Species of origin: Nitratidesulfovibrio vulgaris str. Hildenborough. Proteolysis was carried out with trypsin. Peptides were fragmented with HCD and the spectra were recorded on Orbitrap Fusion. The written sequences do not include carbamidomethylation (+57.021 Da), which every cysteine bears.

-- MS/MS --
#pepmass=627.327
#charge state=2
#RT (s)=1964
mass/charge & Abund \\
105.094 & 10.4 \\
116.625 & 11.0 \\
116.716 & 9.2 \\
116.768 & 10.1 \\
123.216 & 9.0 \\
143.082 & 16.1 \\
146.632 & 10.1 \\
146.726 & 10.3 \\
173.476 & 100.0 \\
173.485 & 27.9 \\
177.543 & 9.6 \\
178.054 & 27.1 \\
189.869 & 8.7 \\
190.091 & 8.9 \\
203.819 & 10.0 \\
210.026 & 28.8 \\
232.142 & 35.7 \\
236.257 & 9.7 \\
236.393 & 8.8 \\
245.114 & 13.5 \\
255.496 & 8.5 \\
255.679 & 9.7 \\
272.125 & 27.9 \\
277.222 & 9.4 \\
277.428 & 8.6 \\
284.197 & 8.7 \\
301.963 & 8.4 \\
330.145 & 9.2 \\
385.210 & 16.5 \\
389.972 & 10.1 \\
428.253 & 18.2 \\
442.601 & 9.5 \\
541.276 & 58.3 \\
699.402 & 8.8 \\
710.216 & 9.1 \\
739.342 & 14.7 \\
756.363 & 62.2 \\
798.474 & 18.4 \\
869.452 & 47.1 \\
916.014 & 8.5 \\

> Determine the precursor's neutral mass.
1252.639 Da, where the mass equals 2 times (m/z − 1.00728).

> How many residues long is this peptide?
Number of residues: 12.

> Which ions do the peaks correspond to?
b2: 143.082
y2: 232.142
b3: 272.125
y3-17: 330.145
b4: 385.210
y5: 541.276
y7-17: 739.342
y7: 756.363
y8: 869.452

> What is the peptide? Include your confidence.
AAELLQSPPDGR, 0.99

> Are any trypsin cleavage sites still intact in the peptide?
No.

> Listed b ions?
b2, b3 and b4.

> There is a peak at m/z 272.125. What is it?
The signal at m/z 272.125 corresponds to b3, namely the first 3 residues (AAE), charge 1+.

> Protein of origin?
Spermatogenesis-associated protein 20-like TRX domain-containing protein (DVU_0725, Q72E54), residues 178 to 189.